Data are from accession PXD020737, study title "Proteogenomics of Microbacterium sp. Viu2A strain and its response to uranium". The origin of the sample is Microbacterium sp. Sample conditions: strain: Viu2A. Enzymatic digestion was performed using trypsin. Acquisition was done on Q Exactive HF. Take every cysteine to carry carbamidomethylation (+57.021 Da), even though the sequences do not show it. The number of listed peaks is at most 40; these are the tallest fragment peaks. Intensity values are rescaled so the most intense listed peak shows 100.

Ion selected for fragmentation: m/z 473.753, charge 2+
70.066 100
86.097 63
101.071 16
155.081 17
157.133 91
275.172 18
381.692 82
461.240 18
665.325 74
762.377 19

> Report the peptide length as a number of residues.
9 residues.

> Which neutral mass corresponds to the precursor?
With 1.00728 as the proton mass, (m/z − 1.00728) × 2 = 945.491 Da.

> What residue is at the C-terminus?
K, lysine.

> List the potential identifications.
ALPGFGEQK
Reliability: near certain, 99%
Lower-ranked matches: none close

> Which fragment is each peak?
70.066 (imm P); 86.097 (imm L/I); 101.071 (imm Q); 155.081 (int PG); 157.133 (a2); 275.172 (y2); 381.692 (y7^2+); 461.240 (y4); 665.325 (y6); 762.377 (y7)

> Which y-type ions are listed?
y2, y4, y6 and y7.

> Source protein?
Uncharacterized protein (MTE01_32400, A0A4Y3QPT6, Microbacterium testaceum), residues 120 to 128 (shared; other genes: 5).

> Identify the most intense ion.
The peak at m/z 70.066 comes from imm P, that is, the immonium ion of proline.

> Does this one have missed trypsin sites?
None present.